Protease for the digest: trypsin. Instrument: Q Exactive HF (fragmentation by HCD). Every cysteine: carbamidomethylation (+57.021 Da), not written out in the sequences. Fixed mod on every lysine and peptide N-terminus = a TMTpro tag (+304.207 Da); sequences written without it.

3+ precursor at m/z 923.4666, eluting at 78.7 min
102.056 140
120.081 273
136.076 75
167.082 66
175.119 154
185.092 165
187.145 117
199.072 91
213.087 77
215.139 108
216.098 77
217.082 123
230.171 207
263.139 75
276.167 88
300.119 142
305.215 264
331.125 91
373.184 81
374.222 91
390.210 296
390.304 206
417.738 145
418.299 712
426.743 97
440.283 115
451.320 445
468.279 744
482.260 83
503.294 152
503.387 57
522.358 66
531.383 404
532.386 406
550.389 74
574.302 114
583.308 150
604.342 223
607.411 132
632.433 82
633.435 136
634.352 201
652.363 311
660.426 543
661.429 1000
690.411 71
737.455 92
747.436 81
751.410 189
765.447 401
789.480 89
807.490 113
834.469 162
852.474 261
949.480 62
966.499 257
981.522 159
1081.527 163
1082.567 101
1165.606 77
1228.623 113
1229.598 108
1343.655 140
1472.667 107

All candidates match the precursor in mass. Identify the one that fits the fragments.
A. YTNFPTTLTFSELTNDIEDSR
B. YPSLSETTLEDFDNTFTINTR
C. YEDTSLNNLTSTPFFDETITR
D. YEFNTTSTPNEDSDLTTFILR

Candidate B.

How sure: probable
Fragment assignments:
- 102.06: E immonium
- 120.08: F immonium
- 136.08: Y immonium
- 175.12: y1+
- 276.17: y2+
- 305.22: whole tag
- 331.13: int DNT
- 373.18: y3-NH3+
- 390.21: y3+
- 440.28: a1+
- 468.28: b1+
- 503.29: y4+
- 604.34: y5+
- 634.35: b3-H2O+
- 652.36: b3+
- 737.46: a4+
- 747.44: b4-H2O+
- 751.41: y6+
- 765.45: b4+
- 834.47: b5-H2O+
- 852.47: b5+
- 949.48: y8-NH3+
- 966.50: y8+
- 981.52: b6+
- 1081.53: y9+
- 1082.57: b7+
- 1165.61: b8-H2O+
- 1472.67: y12+